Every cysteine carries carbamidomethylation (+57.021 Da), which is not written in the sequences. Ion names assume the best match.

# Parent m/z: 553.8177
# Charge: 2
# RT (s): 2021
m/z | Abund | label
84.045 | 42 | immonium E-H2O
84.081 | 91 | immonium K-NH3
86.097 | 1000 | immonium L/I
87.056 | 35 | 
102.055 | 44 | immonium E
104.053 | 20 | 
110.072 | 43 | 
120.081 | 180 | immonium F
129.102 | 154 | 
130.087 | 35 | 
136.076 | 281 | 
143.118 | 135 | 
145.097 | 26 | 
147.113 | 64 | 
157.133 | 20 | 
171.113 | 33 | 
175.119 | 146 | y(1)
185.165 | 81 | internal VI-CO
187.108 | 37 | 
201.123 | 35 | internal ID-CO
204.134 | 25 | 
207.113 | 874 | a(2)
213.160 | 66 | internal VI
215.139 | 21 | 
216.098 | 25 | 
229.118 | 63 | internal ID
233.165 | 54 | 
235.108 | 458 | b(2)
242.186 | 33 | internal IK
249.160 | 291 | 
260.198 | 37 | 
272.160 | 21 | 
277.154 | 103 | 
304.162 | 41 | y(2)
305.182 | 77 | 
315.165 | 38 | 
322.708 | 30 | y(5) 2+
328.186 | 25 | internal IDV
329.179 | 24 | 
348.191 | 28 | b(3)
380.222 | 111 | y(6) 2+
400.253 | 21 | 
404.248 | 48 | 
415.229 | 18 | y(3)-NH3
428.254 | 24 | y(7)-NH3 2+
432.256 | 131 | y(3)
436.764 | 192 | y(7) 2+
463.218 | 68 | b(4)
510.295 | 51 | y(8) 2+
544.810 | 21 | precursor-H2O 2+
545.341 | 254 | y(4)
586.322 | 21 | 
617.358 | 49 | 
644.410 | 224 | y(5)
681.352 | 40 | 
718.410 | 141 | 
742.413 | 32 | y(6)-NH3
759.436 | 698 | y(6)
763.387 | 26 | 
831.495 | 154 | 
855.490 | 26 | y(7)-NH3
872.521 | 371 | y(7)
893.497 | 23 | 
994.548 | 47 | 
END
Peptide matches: {"SFIDVIKER": 0.99}
Formula: C50H83N13O15
Precursor mass error: +6.9 ppm
Explained intensity: 72%
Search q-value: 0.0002
Protein's organism: Anaerostipes caccae
Observed mass: 1105.621 Da
Residues the ladder does not order: none
Probably co-isolated: LYLTNVVTGK, charge 2, m/z 554.33; its peaks: y(1) 147.11, y(2) 204.13, b(2) 277.15, y(3) 305.18, y(4) 404.25, y(6) 617.36, y(7) 718.41, y(8) 831.50

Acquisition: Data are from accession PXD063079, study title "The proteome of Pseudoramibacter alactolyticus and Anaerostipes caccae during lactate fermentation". Organisms in this study: Anaerostipes caccae and Pseudoramibacter alactolyticus. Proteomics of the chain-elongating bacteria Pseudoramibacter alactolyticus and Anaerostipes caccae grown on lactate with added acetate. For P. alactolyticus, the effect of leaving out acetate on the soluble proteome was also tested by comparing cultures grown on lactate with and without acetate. Mid-exponential cell pellets lysed by bead beating in deoxycholate/B-PER, TCA precipitation, reduction/alkylation, trypsin digestion, C18 tip cleanup; label-free nanoLC-MS/MS on Q Exactive, C18, positive mode, Top10 DDA. Conditions of this sample: material: cells; time: mid-exponential phase. Peptides were generated by digestion with trypsin. Mass spectrometer Q Exactive, fragmentation HCD.